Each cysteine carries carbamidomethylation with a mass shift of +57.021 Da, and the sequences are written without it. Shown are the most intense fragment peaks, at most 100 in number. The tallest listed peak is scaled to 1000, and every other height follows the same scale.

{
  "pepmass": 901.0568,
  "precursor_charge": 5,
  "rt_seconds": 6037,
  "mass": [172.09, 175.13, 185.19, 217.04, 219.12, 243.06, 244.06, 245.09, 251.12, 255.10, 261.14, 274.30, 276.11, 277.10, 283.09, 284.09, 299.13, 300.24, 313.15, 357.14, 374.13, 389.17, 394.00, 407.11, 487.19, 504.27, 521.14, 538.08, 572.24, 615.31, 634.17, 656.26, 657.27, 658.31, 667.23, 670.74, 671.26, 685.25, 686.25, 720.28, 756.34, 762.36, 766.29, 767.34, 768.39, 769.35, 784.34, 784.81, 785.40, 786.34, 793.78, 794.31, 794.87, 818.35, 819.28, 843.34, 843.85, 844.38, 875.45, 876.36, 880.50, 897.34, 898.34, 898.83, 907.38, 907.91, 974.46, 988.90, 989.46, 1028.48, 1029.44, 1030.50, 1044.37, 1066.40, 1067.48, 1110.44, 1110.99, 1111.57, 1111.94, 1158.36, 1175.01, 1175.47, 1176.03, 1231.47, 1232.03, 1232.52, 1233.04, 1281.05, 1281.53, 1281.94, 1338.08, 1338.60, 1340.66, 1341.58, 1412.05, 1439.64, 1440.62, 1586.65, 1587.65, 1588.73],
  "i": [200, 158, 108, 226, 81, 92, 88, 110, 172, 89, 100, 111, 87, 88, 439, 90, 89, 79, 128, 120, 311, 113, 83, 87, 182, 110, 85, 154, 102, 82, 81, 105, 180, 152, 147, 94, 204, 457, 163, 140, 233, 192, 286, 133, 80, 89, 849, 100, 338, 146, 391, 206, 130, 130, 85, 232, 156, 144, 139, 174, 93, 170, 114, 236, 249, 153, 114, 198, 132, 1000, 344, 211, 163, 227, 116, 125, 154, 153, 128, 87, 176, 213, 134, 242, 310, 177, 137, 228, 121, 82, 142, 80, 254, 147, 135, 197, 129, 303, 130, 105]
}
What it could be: {"LHTDAFVPGQPFELQFLVLENEYQVFVN[Ammonia-loss]SKPICQFAHR": 0.70, "none of these": 0.30}
Measured neutral mass: 4500.248 Da
Assignments:
y1	175.13
y5	658.31
y6	818.35
y8	1028.48
y11	1340.66
y11^2+	670.74
y13	1586.65
y13^2+	793.78
y14^2+	843.34
y15^2+	907.38
y16^2+	988.90
y18^2+	1110.44
y19^2+	1175.47
y20^2+	1232.03
y21^2+	1281.05
y22^2+	1338.08
b2	251.12
b6	685.25
b7	784.34
b10	1066.40
b6-H2O	667.23
b7-H2O	766.29
a6	657.27
a7	756.34
b13^2+ or y12^2+	720.28
y12 or b13	1439.64
b6 M+1	686.25
b7-H2O M+1	767.34
y6 M+1	819.28
y8 M+1	1029.44
b10 M+1	1067.48
y11 M+1	1341.58
y13 M+1	1587.65

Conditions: The digestion used trypsin. The experiment used HCD for fragmentation. Expect fragment mass errors of up to 0.5 m/z.